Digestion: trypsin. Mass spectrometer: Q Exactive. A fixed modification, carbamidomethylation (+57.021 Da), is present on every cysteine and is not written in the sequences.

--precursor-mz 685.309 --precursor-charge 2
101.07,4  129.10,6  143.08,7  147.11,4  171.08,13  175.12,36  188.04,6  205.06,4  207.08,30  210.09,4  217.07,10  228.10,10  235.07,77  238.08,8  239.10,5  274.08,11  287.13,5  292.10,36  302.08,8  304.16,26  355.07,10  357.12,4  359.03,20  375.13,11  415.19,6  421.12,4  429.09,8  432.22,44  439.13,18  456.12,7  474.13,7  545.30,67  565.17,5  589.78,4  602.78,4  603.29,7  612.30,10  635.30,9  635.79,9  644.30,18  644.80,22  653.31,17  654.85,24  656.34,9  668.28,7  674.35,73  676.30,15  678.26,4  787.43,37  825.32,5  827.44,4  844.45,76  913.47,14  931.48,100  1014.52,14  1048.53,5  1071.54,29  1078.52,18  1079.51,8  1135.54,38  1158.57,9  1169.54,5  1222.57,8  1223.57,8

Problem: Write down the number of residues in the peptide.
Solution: The peptide has 12 residues.

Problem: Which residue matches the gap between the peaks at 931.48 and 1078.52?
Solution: Peak-to-peak difference 147.04; matches methionine (M) with oxidation, residue mass 147.04.

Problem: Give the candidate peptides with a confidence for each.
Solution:
#1 M[Oxidation]SGM[Oxidation]SGLELQER - firm, 99%

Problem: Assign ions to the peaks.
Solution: 175.12 y1 | 304.16 y2 | 432.22 y3 | 545.30 y4 | 674.35 y5 | 787.43 y6 | 844.45 y7 | 931.48 y8 | 1078.52 y9 | 1135.54 y10 | 1222.57 y11 | 235.07 b2 | 292.10 b3 | 439.13 b4 | 825.32 b8 | 287.13 y2-NH3 | 415.19 y3-NH3 | 656.34 y5-H2O | 913.47 y8-H2O | 1014.52 y9-CH4SO | 1071.54 y10-CH4SO | 1158.57 y11-CH4SO | 602.78 y11-H2O++ | 171.08 b2-CH4SO | 217.07 b2-H2O | 228.10 b3-CH4SO | 274.08 b3-H2O | 375.13 b4-CH4SO | 565.17 b6-H2O | 678.26 b7-H2O | 207.08 a2 | 653.31 precursor-CH4SO++ | 676.30 precursor-H2O++ | 205.06 internal GM[Oxidation] | 101.07 immonium Q | 1223.57 y11 isotope

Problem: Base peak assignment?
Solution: The peak at m/z 931.48 belongs to y8, i.e. the last 8 residues (SGLELQER), charge 1+.